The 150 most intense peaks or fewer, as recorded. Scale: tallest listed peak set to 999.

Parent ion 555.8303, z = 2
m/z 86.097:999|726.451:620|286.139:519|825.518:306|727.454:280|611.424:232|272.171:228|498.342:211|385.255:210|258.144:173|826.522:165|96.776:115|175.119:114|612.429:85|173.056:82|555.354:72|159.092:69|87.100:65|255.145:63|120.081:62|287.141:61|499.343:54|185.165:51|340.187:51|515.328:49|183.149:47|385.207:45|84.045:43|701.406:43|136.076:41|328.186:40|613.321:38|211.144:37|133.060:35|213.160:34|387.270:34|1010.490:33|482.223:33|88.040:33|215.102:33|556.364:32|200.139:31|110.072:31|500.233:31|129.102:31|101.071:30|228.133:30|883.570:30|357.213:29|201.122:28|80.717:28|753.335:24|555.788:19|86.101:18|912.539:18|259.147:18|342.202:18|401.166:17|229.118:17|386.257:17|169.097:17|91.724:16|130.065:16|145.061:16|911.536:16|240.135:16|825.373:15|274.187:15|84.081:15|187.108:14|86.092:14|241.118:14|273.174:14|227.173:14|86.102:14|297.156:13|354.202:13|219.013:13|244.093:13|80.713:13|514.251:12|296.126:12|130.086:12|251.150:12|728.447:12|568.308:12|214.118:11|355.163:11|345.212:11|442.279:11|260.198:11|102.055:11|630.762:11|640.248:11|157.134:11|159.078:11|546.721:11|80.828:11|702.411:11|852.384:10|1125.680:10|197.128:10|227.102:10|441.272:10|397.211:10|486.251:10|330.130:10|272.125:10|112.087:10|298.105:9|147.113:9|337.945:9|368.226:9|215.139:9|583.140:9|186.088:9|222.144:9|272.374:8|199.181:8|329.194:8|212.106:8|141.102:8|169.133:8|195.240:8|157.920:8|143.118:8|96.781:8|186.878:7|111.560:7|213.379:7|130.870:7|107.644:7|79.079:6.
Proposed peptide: DGLVDLIIPR
Certainty: low
Competing matches: DGIVDLIIPR [low]
Mass alone cannot separate the I and L versions.
Assignments under the best match:
86.097: immonium L/I
87.100: immonium L/I iso1
88.040: a1
112.087: immonium R-NH3
145.061: a2
173.056: b2
175.119: y1
183.149: int. IP-CO
185.165: int. LV-CO
187.108: int. VD-CO
199.181: int. LI-CO
201.122: int. DL-CO
211.144: int. IP
213.160: int. LV
215.102: int. VD
227.173: int. LI
229.118: int. DL
255.145: y2-NH3
258.144: a3
259.147: a3 iso1
272.171: y2
273.174: y2 iso1
286.139: b3
287.141: b3 iso1
328.186: int. LVD
329.194: int. LVD iso1
342.202: int. DLI
357.213: a4
368.226: y3-NH3
385.207: b4
385.255: y3
386.257: y3 iso1
441.272: int. LVDL
482.223: b5-H2O
498.342: y4
499.343: y4 iso1
500.233: b5
611.424: y5
612.429: y5 iso1
613.321: b6
726.451: y6
727.454: y6 iso1
728.447: y6 iso2
825.518: y7
826.522: y7 iso1

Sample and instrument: The sample: organism: Synechococcus; treatment: cyanophage infection. The sample was digested using trypsin. Mass spectrometer: Q Exactive. Fragmentation method: HCD.